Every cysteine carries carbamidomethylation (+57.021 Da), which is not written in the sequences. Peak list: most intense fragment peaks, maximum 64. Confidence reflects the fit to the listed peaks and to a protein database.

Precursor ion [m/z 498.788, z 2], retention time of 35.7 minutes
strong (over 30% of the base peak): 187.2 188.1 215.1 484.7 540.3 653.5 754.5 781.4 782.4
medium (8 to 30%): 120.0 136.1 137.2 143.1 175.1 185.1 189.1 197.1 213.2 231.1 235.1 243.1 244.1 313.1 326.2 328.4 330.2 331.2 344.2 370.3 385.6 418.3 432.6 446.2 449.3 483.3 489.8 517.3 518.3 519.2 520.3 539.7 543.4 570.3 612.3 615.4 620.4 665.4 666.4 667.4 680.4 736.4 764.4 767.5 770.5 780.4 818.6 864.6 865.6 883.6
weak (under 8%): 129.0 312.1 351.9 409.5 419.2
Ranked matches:
1) LETLGIGQR(+10.01), probability 0.99
PTMs: a heavy SILAC label on R9
Elemental formula: C36[13C]6H75N9[15N]4O14
Calculated mass: 995.5639 Da
Matched intensity: 33%
Bonds covered: 8 of 8
Protein: Methionine adenosyltransferase 2 subunit beta (MAT2B, Q9NZL9)
Position in protein: 300-308
Taxon: Homo sapiens
Precursor neutral mass: 995.561 Da
Residues the ladder does not order: none
Peaks accounted for: y1 at 185.1; a2 at 215.1; b2 at 243.1; y2 at 313.1; b3-H2O at 326.2; b3 at 344.2; y3 at 370.3; y4 at 483.3; parent-H2O 2+ at 489.8; y5 at 540.3; y6 at 653.5; b7-H2O at 666.4; y7-H2O at 736.4; y7 at 754.5; y8 at 883.6

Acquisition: Biological source: Homo sapiens. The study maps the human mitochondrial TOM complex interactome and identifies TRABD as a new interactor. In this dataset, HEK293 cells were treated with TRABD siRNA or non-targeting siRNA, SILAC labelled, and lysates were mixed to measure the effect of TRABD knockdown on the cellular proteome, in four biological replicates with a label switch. Experimental condition: strain: HEK293 Flp-In T-REx; material: whole cell lysate; medium: SILAC DMEM high glucose with 10% dialyzed FBS; time: 72 h after siRNA transfection; silac mix: TRABD siRNA versus non-targeting siRNA. The digesting enzyme was trypsin. How were the spectra acquired? On Orbitrap Ascend, using HCD. Fragment tolerance: 0.5 m/z.